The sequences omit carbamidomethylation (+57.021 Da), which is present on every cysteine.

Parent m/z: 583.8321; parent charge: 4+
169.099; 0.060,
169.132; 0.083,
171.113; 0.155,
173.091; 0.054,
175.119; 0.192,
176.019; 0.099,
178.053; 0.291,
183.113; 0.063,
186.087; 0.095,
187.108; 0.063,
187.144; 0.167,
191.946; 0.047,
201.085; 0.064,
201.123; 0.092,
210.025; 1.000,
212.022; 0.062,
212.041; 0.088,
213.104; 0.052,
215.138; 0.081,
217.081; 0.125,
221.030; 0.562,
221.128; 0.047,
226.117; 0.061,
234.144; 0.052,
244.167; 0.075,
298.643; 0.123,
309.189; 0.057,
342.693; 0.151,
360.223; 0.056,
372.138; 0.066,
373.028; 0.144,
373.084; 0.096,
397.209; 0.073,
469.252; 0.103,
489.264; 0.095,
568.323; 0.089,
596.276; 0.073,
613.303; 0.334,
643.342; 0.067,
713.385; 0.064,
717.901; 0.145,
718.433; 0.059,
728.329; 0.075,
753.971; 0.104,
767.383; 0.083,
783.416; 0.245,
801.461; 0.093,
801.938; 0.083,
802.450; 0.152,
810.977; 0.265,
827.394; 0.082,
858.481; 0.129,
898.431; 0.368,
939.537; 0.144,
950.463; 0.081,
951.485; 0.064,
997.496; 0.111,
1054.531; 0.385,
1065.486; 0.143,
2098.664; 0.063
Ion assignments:
360.223: y3 +NVK
489.264: y4 +E
309.189: y5++ +K
810.977: y15++
613.303: b6
827.394: b8 +VN(deam)
898.431: b9 +A
717.901: b14++
801.938: b16++ +PA
858.481: b17++ +L
802.450: y15-NH3++
596.276: b6-NH3
298.643: b6-NH3++
Putative peptide: STRGPNVN(deam)AAVRPLPALKENVK
Probability: 90%
Not ruled out: nothing close
Formula: C101H174N32O31 | Monoisotopic mass: 2331.3023 Da | Precursor mass error: -1.3 ppm | Share of listed intensity explained: 24% | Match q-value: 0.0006 | Measured neutral mass: 2331.299 Da | Order taken from the database: S1-N6, A10-L14, P15-A16, N20-K22

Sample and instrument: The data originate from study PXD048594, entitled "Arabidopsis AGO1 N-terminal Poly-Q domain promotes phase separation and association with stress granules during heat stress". Species sampled: Arabidopsis thaliana. Conditions of this sample: material: seedlings, GFP immunoprecipitate. The proteins underwent trypsin digestion. Data were collected on Q Exactive Plus.